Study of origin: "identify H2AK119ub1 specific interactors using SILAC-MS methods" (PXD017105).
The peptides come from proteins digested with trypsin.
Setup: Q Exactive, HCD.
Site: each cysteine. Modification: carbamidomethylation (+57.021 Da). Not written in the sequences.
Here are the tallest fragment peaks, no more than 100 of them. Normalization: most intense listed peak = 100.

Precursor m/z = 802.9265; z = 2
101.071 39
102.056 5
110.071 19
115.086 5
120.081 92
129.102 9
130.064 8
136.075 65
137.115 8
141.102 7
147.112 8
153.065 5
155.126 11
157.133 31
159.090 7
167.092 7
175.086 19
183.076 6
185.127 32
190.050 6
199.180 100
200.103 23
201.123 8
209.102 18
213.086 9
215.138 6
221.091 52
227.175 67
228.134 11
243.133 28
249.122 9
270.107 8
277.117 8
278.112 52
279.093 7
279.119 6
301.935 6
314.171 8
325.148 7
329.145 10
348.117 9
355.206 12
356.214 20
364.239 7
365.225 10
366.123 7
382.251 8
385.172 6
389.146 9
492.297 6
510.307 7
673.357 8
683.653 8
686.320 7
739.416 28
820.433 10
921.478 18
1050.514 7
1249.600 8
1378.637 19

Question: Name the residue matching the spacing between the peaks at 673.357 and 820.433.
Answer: Here the gap is 147.076, a match for phenylalanine (F) with its residue mass of 147.068.

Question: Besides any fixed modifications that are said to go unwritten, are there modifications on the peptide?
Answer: Yes, specifically a heavy SILAC label on K13.

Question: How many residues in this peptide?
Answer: A total of 13 residues.

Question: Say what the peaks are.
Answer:
m/z 101.071: imm(Q)
m/z 120.081: imm(F)
m/z 136.075: imm(Y)
m/z 137.115: y1-H2O
m/z 155.126: y1
m/z 199.180: a2
m/z 227.175: b2
m/z 329.145: EAQ internal
m/z 356.214: b3
m/z 364.239: y3-H2O
m/z 365.225: y3-NH3
m/z 382.251: y3
m/z 492.297: y4-H2O
m/z 510.307: y4
m/z 673.357: y5
m/z 820.433: y6
m/z 921.478: y7
m/z 1050.514: y8
m/z 1249.600: y10
m/z 1378.637: y11

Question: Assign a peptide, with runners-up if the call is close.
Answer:
#1 ILEAQETFYQQVK(+8) 0.99

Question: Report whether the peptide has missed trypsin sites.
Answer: No missed cleavages.

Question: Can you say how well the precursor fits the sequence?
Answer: Expected m/z 802.9241; deviation +2.9 ppm.

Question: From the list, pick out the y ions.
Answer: y1, y3, y4, y5, y6, y7, y8, y10 and y11.